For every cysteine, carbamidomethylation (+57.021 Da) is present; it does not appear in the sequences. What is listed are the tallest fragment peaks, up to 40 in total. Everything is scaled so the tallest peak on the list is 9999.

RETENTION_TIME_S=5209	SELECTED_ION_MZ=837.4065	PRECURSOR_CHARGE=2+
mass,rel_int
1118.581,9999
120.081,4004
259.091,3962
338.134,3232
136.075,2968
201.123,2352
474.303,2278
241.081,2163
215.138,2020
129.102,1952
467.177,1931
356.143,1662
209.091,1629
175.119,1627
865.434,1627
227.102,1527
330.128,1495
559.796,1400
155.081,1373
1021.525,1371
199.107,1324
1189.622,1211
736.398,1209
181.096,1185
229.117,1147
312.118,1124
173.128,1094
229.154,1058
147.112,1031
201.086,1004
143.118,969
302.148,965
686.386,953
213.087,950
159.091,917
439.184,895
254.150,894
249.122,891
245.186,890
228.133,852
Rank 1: EPEEAPGVEFDISVR (firm)
Modified residues: none
Elemental formula: C73H112N18O27
Theoretical neutral mass: 1672.7944 Da
Share of listed intensity explained: 74%
Backbone bonds with an ion: 9 of 14
From protein: Titin isoform X1 (ttn.1, A0AC58GHJ4)
Position in protein: 9376-9390
Organism: Danio rerio
Peak assignments: imm(F) (120.081), int PG (155.081), int IS-CO (173.128), y1 (175.119), a2 (199.107), int EA (201.086), int IS (201.123), b2-H2O (209.091), b2 (227.102), int VE (229.117), int EE-H2O (241.081), int PGV (254.150), int EE (259.091), int EEA-H2O (312.118), int EEA (330.128), b3-H2O (338.134), b3 (356.143), b4-H2O (467.177), y4 (474.303), y10++ (559.796), y6 (736.398), y7 (865.434), y9 (1021.525), y10 (1118.581), y11 (1189.622)

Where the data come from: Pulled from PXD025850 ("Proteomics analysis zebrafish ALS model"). Taxon: Danio rerio. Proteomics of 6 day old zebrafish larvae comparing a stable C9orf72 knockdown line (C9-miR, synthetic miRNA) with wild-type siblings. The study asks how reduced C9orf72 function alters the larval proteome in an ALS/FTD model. Conditions of this sample: material: whole larvae; time: 6 days post fertilization. The sample was digested using trypsin. The mass spectrometer was Q Exactive.